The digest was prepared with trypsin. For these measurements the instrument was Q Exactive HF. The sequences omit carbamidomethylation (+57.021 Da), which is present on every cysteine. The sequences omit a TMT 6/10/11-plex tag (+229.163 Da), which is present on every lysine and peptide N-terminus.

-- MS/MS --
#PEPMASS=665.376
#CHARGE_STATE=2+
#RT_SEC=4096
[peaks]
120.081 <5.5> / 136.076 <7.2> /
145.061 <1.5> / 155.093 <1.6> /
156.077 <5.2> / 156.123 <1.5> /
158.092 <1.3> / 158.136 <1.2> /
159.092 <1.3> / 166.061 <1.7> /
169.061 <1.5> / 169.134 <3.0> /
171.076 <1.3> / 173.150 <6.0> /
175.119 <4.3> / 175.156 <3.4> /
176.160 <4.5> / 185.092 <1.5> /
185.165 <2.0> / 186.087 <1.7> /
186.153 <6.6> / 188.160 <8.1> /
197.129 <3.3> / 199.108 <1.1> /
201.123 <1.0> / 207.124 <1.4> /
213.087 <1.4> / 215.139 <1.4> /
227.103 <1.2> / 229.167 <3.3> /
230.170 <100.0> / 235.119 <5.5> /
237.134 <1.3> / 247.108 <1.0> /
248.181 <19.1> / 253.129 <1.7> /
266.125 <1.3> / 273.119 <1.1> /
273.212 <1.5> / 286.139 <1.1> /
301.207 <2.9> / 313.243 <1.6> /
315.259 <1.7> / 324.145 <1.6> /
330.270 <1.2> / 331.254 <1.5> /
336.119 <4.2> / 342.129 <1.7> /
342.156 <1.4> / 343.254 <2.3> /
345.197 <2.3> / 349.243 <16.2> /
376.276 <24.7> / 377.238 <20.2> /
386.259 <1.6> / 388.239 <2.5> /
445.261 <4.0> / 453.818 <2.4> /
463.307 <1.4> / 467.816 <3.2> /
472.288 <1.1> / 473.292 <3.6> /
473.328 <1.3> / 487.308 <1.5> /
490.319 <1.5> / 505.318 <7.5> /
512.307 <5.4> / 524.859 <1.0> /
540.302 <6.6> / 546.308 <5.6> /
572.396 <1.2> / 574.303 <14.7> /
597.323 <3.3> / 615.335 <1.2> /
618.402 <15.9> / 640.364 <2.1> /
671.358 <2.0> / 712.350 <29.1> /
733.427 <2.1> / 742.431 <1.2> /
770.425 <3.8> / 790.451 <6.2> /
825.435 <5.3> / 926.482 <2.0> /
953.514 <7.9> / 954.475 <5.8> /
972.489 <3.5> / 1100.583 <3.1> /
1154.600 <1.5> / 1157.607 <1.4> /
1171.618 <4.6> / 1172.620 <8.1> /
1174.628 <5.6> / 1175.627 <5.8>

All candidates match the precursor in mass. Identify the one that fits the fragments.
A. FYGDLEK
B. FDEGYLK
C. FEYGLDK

Best fit: A
Matched ions (b and y): 12 for A, 4 for B and 4 for C.

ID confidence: 0.99
Peak assignments:
- 120.081: imm. F
- 136.076: imm. Y
- 230.170: intact tag
- 286.139: internal GDL
- 336.119: internal YGD
- 349.243: a1+
- 376.276: y1+
- 377.238: b1+
- 487.308: y2-H2O+
- 505.318: y2+
- 512.307: a2+
- 540.302: b2+
- 597.323: b3+
- 618.402: y3+
- 712.350: b4+
- 733.427: y4+
- 790.451: y5+
- 825.435: b5+
- 926.482: a6+
- 953.514: y6+
- 954.475: b6+